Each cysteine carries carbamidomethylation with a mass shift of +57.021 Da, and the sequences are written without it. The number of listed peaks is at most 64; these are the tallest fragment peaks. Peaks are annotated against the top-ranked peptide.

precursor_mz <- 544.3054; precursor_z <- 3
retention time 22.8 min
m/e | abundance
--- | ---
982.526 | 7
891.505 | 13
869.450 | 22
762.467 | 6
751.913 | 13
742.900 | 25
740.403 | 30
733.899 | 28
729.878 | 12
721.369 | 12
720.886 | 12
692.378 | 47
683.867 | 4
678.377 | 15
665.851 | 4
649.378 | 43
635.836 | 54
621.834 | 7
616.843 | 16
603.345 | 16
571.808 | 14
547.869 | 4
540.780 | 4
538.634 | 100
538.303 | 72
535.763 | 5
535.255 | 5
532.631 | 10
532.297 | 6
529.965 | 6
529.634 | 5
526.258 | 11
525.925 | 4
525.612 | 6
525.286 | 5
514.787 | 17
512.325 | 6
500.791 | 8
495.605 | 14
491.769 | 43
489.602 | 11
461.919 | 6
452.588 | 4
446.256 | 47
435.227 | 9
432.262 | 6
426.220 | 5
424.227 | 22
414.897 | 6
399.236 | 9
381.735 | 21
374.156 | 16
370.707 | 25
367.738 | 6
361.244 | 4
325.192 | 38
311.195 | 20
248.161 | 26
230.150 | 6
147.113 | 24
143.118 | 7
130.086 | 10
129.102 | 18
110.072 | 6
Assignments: {"147.113": "y1", "248.161": "y2", "361.244": "y3", "603.345": "y5", "740.403": "y6", "370.707": "y6^2", "869.450": "y7", "435.227": "y7^2", "982.526": "y8", "491.769": "y8^2", "616.843": "y10^2", "399.236": "b3", "512.325": "b4", "649.378": "b5", "325.192": "b5^2", "762.467": "b6", "381.735": "b6^2", "891.505": "b7", "446.256": "b7^2", "514.787": "b8^2", "571.808": "b9^2", "635.836": "b10^2", "692.378": "b11^2", "742.900": "b12^2", "129.102": "y1-18", "130.086": "y1-17", "230.150": "y2-18", "426.220": "y7-18^2", "683.867": "b11-17^2", "733.899": "b12-18^2", "538.303": "prec-18^3", "538.634": "prec-17^3", "110.072": "immonium H"}
Assignment: LRELHLEHNQLTK - 99%
Mass error: -0.4 ppm; Matched intensity: 75%; Backbone bonds with an ion: 10 of 12

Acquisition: Recorded for this sample: run type: standard. Fragmented using HCD. Material: synthetic peptides.